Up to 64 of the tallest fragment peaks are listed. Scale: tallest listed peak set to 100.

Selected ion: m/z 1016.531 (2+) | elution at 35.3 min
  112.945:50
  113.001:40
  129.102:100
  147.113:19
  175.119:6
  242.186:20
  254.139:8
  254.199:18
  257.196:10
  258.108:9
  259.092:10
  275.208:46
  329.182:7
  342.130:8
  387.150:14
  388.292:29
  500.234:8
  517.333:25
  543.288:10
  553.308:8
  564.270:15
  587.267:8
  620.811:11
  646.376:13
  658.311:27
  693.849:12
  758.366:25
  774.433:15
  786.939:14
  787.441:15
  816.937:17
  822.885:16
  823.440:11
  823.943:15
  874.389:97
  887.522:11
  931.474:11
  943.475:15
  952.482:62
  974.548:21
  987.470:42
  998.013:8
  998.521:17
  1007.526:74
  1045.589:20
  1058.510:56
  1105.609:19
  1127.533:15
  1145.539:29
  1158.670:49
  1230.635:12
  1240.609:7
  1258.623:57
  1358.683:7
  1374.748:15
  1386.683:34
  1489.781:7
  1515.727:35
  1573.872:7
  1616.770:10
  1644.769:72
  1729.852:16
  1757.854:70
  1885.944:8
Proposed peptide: VASERDTDIASLQEELKK
Probability: 99%
Lower-ranked matches: none found
Intensity explained: 80% | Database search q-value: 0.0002 | Taxon: Homo sapiens | Order not fixed by the main ion series: V1-A2, S3-E4, T7-D8
Annotated peaks:
129.102  y1-H2O
147.113  y1
242.186  LK internal
257.196  y2-H2O
258.108  QE internal
259.092  EE internal
275.208  y2
329.182  SLQ internal
387.150  QEE internal
388.292  y3
500.234  LQEE internal
517.333  y4
543.288  b5
564.270  b11-H2O^2
620.811  b12-H2O^2
646.376  y5
658.311  b6
693.849  b13^2
758.366  b14^2
774.433  y6
822.885  b15^2
823.440  y14^2
823.943  y14^2 M+1
874.389  b8
887.522  y7
931.474  y16^2
943.475  b17^2
974.548  y8
987.470  b9
1007.526  precursor-H2O^2
1045.589  y9
1058.510  b10
1127.533  b11-H2O
1145.539  b11
1158.670  y10
1230.635  a12
1240.609  b12-H2O
1258.623  b12
1358.683  a13
1374.748  y12
1386.683  b13
1489.781  y13
1515.727  b14
1616.770  a15
1644.769  b15
1729.852  a16
1757.854  b16
1885.944  b17

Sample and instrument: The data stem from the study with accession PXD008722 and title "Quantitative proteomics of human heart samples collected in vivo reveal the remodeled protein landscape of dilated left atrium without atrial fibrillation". Derived from Homo sapiens. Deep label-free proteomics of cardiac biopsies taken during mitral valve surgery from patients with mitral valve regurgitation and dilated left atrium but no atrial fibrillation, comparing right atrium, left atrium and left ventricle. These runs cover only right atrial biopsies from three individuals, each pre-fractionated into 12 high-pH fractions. The sample: material: right atrium biopsy; clinical group: mitral valve regurgitation; fraction: 1. Protein cleavage by trypsin. The mass spectrometer used was Q Exactive, with HCD as the fragmentation method.